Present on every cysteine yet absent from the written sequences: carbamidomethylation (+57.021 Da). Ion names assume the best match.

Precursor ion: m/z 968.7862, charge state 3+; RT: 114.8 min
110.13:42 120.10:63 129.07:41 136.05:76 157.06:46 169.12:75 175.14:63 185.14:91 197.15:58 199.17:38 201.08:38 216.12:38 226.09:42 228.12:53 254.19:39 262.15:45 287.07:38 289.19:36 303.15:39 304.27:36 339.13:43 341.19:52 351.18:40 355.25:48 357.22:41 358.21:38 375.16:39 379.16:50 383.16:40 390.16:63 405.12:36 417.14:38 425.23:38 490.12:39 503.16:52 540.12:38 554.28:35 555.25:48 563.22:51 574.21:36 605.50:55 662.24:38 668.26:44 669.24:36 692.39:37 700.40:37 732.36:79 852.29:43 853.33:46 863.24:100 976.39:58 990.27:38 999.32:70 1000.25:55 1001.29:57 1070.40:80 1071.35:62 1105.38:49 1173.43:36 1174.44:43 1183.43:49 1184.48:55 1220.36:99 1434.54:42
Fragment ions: 175.14 = y1 +R, 262.15 = y2 +S, 375.16 = y3 +L, 563.22 = y5 +GM, 692.39 = y6 +E, 852.29 = y7 +C, 999.32 = y8 +F, 1070.40 = y9 +A, 1183.43 = y10 +L, 853.33 = b8, 157.06 = y1-H2O, 120.10 = imm. F, 136.05 = imm. Y, 1000.25 = y8 13C, 1071.35 = y9 13C
Assignment: EGEGYTTDENLLASQLLAFCEGMLSR
Conf.: very likely, 90%
Not ruled out: nothing close
Mods: only the fixed ones; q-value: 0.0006

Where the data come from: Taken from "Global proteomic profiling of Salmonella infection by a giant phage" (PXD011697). The sample derives from Salmonella phage SPN3US. Experimental condition: material: cells; medium: M9CA medium with glucose. Enzyme used for proteolysis: trypsin. Spectrometer: Orbitrap Fusion Lumos. Fragment masses are of low resolution, good to about 0.5 m/z.